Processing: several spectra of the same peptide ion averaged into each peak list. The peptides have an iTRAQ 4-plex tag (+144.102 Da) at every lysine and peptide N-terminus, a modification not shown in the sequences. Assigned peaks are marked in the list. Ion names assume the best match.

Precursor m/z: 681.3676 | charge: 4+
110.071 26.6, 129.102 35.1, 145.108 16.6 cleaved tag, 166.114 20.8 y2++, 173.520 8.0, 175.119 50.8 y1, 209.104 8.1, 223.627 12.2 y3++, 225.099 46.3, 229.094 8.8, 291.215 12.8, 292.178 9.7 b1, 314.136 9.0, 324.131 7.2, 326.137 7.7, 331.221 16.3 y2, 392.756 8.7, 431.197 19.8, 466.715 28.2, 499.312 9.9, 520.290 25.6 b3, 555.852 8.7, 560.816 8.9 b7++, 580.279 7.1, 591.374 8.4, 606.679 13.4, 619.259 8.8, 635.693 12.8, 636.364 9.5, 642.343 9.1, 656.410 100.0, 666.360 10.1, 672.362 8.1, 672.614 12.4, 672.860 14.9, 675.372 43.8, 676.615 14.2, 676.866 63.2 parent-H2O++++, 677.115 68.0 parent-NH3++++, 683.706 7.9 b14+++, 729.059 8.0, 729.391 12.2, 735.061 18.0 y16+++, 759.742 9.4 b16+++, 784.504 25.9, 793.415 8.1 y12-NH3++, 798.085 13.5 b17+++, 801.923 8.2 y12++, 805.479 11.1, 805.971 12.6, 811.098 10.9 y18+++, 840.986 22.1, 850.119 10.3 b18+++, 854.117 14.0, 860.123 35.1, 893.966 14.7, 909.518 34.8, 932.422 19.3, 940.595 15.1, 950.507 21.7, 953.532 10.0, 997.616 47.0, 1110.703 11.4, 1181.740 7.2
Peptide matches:
1. FLDVNKDNGLKNEELDDRR (0.90)
Formula: C108[13C]9H192N33[15N]3O38
Monoisotopic mass: 2721.4411 Da
Bonds covered: 7 of 18
Order not fixed by the main ion series: L2-D3, V4-D7, N8-E14, L15-D16

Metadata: Organism: Plasmodium falciparum. Method used for fragmentation: HCD.